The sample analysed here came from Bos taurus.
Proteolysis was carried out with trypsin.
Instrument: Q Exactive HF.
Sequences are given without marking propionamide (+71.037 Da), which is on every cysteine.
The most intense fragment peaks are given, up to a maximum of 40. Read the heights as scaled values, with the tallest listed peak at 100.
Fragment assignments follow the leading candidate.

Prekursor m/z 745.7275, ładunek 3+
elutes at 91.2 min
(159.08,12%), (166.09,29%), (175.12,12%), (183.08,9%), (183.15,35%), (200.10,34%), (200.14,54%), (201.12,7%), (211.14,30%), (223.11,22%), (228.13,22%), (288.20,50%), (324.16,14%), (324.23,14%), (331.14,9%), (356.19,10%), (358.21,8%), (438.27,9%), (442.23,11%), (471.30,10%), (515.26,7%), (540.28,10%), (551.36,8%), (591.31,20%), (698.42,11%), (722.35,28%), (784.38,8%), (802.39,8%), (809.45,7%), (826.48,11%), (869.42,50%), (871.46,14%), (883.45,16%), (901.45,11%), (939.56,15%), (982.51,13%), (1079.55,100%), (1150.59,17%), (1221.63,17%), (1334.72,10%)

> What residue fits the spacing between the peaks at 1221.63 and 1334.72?
A residue mass of 113.08, that of leucine or isoleucine (L/I), matches the observed gap of 113.09.

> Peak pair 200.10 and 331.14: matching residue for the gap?
Gap 131.04: methionine (M), residue mass 131.04.

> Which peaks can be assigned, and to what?
ion	m/z
y1	175.12
y2	288.20
y5	591.31
y6	722.35
y7	869.42
y8	982.51
y9	1079.55
y9²⁺	540.28
y10	1150.59
y11	1221.63
y12	1334.72
b2	200.10
b3	331.14
b5	515.26
b7	802.39
b8	901.45
b2-NH3	183.08
b7-H2O	784.38
b8-H2O	883.45
internal PL-CO	183.15
internal TV	201.12
internal PL	211.14
internal PLF	358.21

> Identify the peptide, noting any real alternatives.
1. AQMALWTVLAAPLFMSTDLR, high, 99%

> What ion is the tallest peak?
That's y9 at m/z 1079.55, in other words the last 9 residues (PLFMSTDLR), charge 1+.

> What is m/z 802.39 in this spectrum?
At m/z 802.39: b7, corresponding to the first 7 residues (AQMALWT), charge 1+.